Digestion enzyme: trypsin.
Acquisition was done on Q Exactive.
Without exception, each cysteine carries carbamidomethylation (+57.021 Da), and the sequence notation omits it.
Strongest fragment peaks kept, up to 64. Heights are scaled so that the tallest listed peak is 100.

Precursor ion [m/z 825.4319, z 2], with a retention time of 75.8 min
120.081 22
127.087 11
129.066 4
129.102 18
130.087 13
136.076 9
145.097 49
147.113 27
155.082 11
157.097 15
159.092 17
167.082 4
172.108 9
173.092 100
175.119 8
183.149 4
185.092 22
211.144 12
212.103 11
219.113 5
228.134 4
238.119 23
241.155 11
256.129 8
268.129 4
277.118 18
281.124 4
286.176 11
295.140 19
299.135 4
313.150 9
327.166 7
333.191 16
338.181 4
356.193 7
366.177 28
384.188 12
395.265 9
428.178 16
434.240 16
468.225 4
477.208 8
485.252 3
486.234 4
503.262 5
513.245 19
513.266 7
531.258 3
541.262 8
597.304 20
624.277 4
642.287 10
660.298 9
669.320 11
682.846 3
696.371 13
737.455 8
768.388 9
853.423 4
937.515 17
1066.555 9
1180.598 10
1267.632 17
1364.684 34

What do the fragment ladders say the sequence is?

The precursor at m/z 825.4319 with charge 2+ has a neutral mass of 1648.849 Da.

y ladder as read from the C-terminus, with water plus a proton (19.018) as the base:
y1 147.113: +128.095 = K
y2 333.191: +186.078 = W
y3 434.240: +101.049 = T
y4 597.304: +163.064 = Y
y5 696.371: +99.067 = V
y7 937.515: +241.144 = possibly L/I + Q
y8 1066.555: +129.040 = E
y9 1180.598: +114.043 = N
y10 1267.632: +87.034 = S
y11 1364.684: +97.052 = P
From the final y ion to the full peptide (MH+): 285.17 = a stretch of undetermined residues

b ions read from the N-terminal end; the starting point is a proton (1.007):
b2 173.092: +172.085 = possibly A + T
b3 286.176: +113.084 = L/I

Reading, N- to C-terminus: [gap 172.085]LPSNE[gap 241.144]VYTWK (unresolved stretches are given as masses). L is written for L/I.

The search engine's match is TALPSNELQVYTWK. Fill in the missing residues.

- TA: calculated 172.085, observed 172.085
- LQ: calculated 241.143, observed 241.144
Calculated mass 1648.846 Da; observed 1648.849 Da.

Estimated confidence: 99%
What each peak is: 147.113 y1 | 333.191 y2 | 434.240 y3 | 597.304 y4 | 696.371 y5 | 937.515 y7 | 1066.555 y8 | 1180.598 y9 | 1267.632 y10 | 1364.684 y11 | 682.846 y11^2 | 173.092 b2 | 286.176 b3 | 129.102 y1-H2O | 130.087 y1-NH3 | 155.082 b2-H2O | 145.097 a2 | 157.097 int. PS-CO | 167.082 int. PS-H2O | 183.149 int. LP-CO | 185.092 int. PS | 211.144 int. LP | 228.134 int. QV | 281.124 int. PSN-H2O | 299.135 int. PSN | 428.178 int. PSNE | 541.262 int. PSNEL | 669.320 int. PSNELQ | 136.076 immonium Y | 159.092 immonium W